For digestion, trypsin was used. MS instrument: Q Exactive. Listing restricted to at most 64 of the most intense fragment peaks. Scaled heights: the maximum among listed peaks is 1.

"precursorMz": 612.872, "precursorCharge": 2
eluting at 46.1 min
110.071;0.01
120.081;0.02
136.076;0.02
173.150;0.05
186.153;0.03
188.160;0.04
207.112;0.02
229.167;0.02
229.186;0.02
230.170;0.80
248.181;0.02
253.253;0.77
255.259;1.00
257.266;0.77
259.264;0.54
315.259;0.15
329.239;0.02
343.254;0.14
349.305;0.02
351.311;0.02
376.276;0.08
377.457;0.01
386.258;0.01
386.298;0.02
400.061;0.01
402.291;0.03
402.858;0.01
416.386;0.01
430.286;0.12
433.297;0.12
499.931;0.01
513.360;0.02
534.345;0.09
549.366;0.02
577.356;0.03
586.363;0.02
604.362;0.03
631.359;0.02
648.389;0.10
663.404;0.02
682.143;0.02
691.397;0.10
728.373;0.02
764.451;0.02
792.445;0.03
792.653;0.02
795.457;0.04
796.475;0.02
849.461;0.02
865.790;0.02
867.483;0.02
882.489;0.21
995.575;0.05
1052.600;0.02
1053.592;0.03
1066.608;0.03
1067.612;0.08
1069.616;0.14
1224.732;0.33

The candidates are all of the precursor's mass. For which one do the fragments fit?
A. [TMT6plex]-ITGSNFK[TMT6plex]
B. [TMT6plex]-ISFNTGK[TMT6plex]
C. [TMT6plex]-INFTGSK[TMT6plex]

B, which is [TMT6plex]-ISFNTGK[TMT6plex]. The counts of b and y ions that match are 4 for A, 12 for B and 5 for C.

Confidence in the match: confident, 99%
Fragment ions: 120.081 imm. F, 230.170 tag ion, 315.259 a1, 343.254 b1, 376.276 y1, 402.291 a2, 430.286 b2, 433.297 y2, 534.345 y3, 549.366 a3, 577.356 b3, 604.362 precursor-NH3++, 631.359 y4-NH3, 648.389 y4, 663.404 a4, 691.397 b4, 764.451 a5, 792.445 b5, 795.457 y5, 849.461 b6, 882.489 y6, 1224.732 precursor